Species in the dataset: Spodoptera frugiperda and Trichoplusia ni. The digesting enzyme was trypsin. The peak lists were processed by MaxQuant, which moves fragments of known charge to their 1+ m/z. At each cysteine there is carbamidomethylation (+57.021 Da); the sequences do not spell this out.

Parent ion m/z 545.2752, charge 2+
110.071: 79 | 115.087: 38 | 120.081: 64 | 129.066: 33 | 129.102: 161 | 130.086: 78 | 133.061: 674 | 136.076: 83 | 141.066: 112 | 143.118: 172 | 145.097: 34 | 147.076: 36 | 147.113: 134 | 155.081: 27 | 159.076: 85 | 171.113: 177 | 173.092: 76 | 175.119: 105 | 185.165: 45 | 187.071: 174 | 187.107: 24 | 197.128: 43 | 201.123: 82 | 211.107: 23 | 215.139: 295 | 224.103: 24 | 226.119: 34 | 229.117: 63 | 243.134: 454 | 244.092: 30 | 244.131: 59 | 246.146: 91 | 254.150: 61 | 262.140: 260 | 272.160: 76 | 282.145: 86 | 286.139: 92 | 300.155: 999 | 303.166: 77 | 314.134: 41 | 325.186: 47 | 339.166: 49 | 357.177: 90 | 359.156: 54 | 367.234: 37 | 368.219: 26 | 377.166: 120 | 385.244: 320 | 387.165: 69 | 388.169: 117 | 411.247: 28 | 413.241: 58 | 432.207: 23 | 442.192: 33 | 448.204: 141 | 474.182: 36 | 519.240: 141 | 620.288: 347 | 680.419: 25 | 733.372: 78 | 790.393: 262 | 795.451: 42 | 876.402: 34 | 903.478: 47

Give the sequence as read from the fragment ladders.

The precursor at m/z 545.2752 with charge 2+ has a neutral mass of 1088.536 Da.

For the y series, read from the C-terminus and start from water plus a proton (19.018):
y1 147.113: +128.095 = K
y2 262.140: +115.027 = D
y3 377.166: +115.026 = D
y4 448.204: +71.038 = A
y5 519.240: +71.036 = A
y6 620.288: +101.048 = T
y7 733.372: +113.084 = L/I
y8 790.393: +57.021 = G
y9 903.478: +113.085 = L/I
Taking the last y ion from MH+ leaves 186.07 = possibly W, or A + D, or E + G (order not shown)

b-ion series, N-terminus onward, starting at 1.007 (a proton):
b? 187.071: +186.064 = possibly W, or A + D, or E + G (order not shown)
b? 300.155: +113.084 = L/I
b? 357.177: +57.022 = G

From these steps alone: [186.064]LGLTAADDK. I and L are not distinguished.

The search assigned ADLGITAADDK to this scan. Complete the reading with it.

Gap 186.064 -> AD (186.064)
The whole peptide comes to 1088.535 Da, against 1088.536 measured.

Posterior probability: 99%
Fragment assignments:
y1-H2O 129.102
y1-NH3 130.086
int(LG-CO) 143.118
int(TA-CO) 145.097
y1 147.113
int(TA-H2O) 155.081
a2 159.076
int(LG) 171.113
int(TA) 173.092
b2 187.071
int(IT-H2O) 197.128
int(DL-CO) 201.123
int(IT) 215.139
int(DL) 229.117
y2-H2O 244.131
y2 262.140
a3 272.160
b3-H2O 282.145
int(DLG) 286.139
b3 300.155
b4-H2O 339.166
b4 357.177
y3-H2O 359.156
y3 377.166
int(LGIT) 385.244
y4 448.204
y5 519.240
y6 620.288
y7 733.372
y8 790.393
y9 903.478